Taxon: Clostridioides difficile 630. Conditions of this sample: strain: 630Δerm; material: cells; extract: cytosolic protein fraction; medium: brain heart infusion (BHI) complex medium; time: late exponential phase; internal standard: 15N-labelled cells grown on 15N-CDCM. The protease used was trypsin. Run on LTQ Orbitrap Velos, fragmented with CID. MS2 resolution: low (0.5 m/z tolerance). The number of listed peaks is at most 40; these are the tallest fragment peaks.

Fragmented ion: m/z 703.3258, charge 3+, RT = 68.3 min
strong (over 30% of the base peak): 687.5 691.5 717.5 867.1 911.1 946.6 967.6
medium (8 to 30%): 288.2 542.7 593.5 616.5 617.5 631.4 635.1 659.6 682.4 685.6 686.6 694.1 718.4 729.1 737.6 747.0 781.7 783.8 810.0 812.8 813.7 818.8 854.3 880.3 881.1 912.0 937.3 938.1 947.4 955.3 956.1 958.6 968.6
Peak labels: y2 = 288.2, y5 = 616.5, b11-H2O 2+ = 687.5, y6 = 717.5, y6 iso1 = 718.4, y12 2+ = 737.6, b12 2+ = 747.0, y13 2+ = 818.8, b14 2+ = 854.3, y7 = 880.3, b15 2+ = 911.1, y15-H2O 2+ = 946.6, b16-H2O 2+ = 958.6, y8 or b16 2+ = 967.6
Assignment: VVSWYDN(+0.98)EM(+15.99)SYTSQLIR - 90%
Chemical formula: C93H138N22O32S; Calculated mass: 2106.9568 Da; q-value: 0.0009; Species: Clostridioides difficile